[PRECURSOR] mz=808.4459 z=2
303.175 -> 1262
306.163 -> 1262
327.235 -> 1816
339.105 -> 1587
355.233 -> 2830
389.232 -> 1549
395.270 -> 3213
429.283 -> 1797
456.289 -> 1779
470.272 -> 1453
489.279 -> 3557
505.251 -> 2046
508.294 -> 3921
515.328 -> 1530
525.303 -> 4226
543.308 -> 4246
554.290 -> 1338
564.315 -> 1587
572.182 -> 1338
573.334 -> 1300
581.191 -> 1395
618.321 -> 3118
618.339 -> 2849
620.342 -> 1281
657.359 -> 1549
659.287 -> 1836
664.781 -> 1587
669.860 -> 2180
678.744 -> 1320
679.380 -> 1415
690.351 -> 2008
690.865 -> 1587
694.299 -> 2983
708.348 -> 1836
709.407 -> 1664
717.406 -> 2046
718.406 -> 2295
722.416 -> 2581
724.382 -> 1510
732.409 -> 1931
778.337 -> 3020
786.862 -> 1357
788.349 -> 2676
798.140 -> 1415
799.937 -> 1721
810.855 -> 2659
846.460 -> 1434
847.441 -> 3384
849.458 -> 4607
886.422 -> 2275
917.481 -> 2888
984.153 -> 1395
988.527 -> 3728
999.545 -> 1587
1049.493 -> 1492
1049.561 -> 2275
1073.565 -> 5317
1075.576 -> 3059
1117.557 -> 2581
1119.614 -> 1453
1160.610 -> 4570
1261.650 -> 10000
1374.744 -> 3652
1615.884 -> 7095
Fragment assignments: 306.163 y2 +MR, 505.251 y4 +QA, 618.339 y5 +L, 717.406 y6 +V, 846.460 y7 +E, 1073.565 y10 +GGL, 1160.610 y11 +S, 1261.650 y12 +T, 1374.744 y13 +L, 355.233 b4, 456.289 b5 +T, 543.308 b6 +S, 657.359 b8 +GG, 999.545 y9-17, 525.303 b6-18, 799.937 prec-17^2, 1615.884 prec
Match: GLALTSGGLEVLQAMR
How sure: confident, 99%
Elemental formula: C69H122N20O22S | Matched intensity: 37% | Cleavages seen: 10 of 15 | Protein: LysR-family transcriptional regulator (CCNA_02437, A0A0H3C926) | Location: 61-76 | Species: Caulobacter vibrioides | Measured neutral mass: 1614.877 Da | Order taken from the database: G1-A3, Q13-A14, M15-R16
Likely interfering peptide: TLEGVEAWIEAGVSR, charge 2, m/z 808.92; its peaks: 489.279 y5, 618.321 y6, 917.481 y8, 988.527 y9, 1117.557 y10

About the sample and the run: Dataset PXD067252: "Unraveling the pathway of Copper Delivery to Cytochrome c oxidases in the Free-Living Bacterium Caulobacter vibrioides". The biological material was derived from Caulobacter vibrioides NA1000. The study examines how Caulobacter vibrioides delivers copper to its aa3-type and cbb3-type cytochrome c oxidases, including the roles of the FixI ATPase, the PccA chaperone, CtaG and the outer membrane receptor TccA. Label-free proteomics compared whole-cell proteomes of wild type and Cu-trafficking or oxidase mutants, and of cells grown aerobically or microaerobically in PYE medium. Sample details: strain: NA1000; material: whole cells. Digestion: trypsin. Acquisition instrument: timsTOF Pro.